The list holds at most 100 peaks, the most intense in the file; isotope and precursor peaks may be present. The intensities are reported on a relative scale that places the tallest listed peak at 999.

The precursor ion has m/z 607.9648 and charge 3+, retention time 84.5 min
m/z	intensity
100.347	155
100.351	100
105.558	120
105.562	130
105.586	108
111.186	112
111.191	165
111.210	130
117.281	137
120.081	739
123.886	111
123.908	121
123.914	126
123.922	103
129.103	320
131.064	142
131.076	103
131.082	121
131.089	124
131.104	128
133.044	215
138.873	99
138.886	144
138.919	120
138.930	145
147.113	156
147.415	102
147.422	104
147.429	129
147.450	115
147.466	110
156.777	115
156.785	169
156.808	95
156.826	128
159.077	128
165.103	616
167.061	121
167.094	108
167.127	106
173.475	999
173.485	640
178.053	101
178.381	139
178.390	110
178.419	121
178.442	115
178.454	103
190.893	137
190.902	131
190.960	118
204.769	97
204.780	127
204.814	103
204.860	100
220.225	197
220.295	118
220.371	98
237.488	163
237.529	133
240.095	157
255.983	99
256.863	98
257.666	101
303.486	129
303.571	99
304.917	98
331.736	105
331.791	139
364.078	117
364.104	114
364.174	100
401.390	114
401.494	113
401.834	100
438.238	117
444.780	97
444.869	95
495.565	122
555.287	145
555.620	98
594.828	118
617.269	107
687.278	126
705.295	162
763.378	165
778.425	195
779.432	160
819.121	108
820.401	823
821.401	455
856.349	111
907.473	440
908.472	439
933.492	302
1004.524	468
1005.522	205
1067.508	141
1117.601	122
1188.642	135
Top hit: TGC[Carbamidomethyl]DSLAIAIGTSHGAYK - 99%
Formula: C77H124N22O27S
Calculated mass: 1820.8727 Da
Precursor error: -0.1 ppm
Intensity explained: 24%
Cleavages seen: 9 of 17
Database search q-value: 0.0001
Organism: Nitratidesulfovibrio vulgaris
Observed mass: 1820.873 Da
Peak assignments: 129.103 y1-H2O, 131.082 a2, 133.044 immonium C(cam), 147.113 y1, 159.077 b2, 438.238 y4, 594.828 y12++, 687.278 b7-H2O, 705.295 b7, 763.378 y7, 820.401 y8, 821.401 y8 isotope, 933.492 y9, 1004.524 y10, 1005.522 y10 isotope, 1117.601 y11, 1188.642 y12

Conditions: The sample is from Nitratidesulfovibrio vulgaris str. Hildenborough. The sample: strain: Hildenborough DSM 644; material: whole cell pellet; treatment: no sulfamethoxazole; dose: 0 µM; medium: hydrogen, acetate, sulfate; time: day 31, late stationary phase; extract: tryptic digest of crude extract. For digestion, trypsin was used. Mass spectrometer: Orbitrap Fusion. Fragmentation method: HCD.